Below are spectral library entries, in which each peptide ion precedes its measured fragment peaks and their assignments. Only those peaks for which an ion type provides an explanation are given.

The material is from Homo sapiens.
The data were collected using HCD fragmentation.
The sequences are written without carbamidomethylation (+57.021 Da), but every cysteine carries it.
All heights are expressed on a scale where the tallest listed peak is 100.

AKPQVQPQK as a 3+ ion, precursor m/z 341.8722
MZ 129.103; height 83; label y1-H2O,
MZ 147.114; height 14; label y1,
MZ 186.617; height 13; label y3(2+),
MZ 200.141; height 18; label b2,
MZ 257.162; height 12; label y2-H2O,
MZ 258.146; height 20; label y2-NH3,
MZ 275.173; height 12; label y2,
MZ 280.168; height 13; label b3-NH3,
MZ 325.189; height 20; label int(PQV),
MZ 372.227; height 100; label y3,
MZ 408.226; height 17; label b4-NH3,
MZ 412.738; height 14; label y7(2+),
MZ 425.253; height 25; label b4,
MZ 453.248; height 11; label int(PQVQ),
MZ 482.279; height 11; label y4-H2O,
MZ 483.261; height 38; label y4-NH3,
MZ 507.298; height 12; label b5-NH3
Certainty: 99%